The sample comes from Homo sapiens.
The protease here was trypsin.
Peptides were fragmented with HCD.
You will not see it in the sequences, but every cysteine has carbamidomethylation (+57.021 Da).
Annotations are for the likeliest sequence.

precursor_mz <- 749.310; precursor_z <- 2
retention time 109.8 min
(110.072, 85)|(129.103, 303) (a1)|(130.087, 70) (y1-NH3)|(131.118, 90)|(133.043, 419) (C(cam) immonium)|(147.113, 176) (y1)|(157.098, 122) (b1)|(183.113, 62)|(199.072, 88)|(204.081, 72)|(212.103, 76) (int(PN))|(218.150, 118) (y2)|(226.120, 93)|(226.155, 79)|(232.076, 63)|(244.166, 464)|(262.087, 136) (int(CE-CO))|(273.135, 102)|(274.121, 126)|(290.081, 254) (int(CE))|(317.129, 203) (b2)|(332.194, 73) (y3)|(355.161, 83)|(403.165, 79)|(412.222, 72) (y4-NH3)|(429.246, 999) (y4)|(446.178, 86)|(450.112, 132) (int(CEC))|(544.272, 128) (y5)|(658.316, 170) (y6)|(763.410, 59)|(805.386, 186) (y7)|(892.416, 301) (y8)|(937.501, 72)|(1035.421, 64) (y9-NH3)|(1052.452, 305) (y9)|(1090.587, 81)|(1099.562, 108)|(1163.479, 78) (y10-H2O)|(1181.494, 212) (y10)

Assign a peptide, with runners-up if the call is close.
1) [Carbamyl]-LCECSFNDPNAK	99%

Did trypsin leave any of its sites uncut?
No missed sites.

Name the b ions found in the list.
b1 and b2.